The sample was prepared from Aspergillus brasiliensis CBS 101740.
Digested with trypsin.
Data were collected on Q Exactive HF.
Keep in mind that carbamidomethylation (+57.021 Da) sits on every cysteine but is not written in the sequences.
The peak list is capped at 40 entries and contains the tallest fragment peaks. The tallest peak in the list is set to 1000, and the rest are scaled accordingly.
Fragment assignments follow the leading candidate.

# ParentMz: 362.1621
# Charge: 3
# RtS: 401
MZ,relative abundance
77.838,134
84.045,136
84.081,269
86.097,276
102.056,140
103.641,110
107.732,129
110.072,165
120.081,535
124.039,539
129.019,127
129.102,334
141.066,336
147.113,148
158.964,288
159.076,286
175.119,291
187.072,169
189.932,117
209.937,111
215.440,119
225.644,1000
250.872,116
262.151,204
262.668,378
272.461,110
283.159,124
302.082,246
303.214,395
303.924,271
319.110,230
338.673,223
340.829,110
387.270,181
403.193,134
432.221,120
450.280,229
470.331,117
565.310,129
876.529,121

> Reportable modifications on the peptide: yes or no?
Yes. Modification(s): oxidation on M2.

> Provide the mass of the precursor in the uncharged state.
(m/z − 1.00728) × 3 = 1083.464 Da.

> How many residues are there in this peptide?
9 residues.

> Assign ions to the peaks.
84.05 (immonium E-H2O) | 84.08 (immonium K-NH3) | 102.06 (immonium E) | 120.08 (immonium F) | 141.07 (b2-CH4SO) | 175.12 (y1) | 225.64 (y3^2+) | 283.16 (y4^2+) | 303.21 (y2) | 338.67 (y5-H2O^2+) | 340.83 (prec-CH4SO^3+) | 403.19 (y6-H2O^2+) | 450.28 (y3) | 565.31 (y4)

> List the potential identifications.
GM(+15.99)GEEDFKR
Match confidence: 90%

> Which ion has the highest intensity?
m/z: 225.644 | Ion: y3^2+ | Description: the last 3 residues (FKR), charge 2+

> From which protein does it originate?
Serine hydroxymethyltransferase (ASPBRDRAFT_43425, A0A1L9UK25), residues 404 to 412.

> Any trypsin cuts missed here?
1, on the C-terminal side of K8.

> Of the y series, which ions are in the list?
y1, y2, y3 and y4.